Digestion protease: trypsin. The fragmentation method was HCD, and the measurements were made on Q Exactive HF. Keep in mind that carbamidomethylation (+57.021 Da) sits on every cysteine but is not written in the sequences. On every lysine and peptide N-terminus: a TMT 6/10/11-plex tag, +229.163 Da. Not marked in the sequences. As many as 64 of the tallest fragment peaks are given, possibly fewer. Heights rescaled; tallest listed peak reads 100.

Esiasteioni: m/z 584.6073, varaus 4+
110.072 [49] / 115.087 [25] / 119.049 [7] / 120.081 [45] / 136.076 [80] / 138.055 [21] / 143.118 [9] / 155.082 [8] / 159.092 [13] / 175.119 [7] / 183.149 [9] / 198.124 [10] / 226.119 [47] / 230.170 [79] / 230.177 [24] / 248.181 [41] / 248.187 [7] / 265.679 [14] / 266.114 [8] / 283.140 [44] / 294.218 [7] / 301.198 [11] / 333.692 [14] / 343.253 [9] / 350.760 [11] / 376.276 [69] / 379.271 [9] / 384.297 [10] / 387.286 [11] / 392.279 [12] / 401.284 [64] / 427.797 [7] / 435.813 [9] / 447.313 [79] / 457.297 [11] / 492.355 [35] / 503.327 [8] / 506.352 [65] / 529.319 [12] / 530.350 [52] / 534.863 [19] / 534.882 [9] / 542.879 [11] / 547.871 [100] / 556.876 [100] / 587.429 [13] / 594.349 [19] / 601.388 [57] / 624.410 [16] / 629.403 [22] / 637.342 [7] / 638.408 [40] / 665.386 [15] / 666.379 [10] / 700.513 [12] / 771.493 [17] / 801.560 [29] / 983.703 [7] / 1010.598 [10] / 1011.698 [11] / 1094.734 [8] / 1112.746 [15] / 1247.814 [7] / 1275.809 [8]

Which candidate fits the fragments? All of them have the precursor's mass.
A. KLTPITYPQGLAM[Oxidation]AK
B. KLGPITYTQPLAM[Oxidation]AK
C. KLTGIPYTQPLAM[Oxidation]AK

KLTPITYPQGLAM[Oxidation]AK, listed as A.

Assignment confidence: 99%
Marked peaks:
y1: 376.276
y2: 447.313
y3: 594.349
y4: 665.386
b1: 587.429
b1^2: 294.218
b2: 700.513
b2^2: 350.760
b3: 801.560
b3^2: 401.284
b5: 1011.698
b5^2: 506.352
b6: 1112.746
b6^2: 556.876
b7: 1275.809
b7^2: 638.408
y3-CH4SO: 530.350
y4-CH4SO: 601.388
y6-CH4SO: 771.493
b3-H2O^2: 392.279
b6-H2O: 1094.734
b6-H2O^2: 547.871
b7-H2O^2: 629.403
a5: 983.703
a7: 1247.814
int PQ-CO: 198.124
int PQ: 226.119
int PQG: 283.140
imm(Y): 136.076
tag ion: 230.170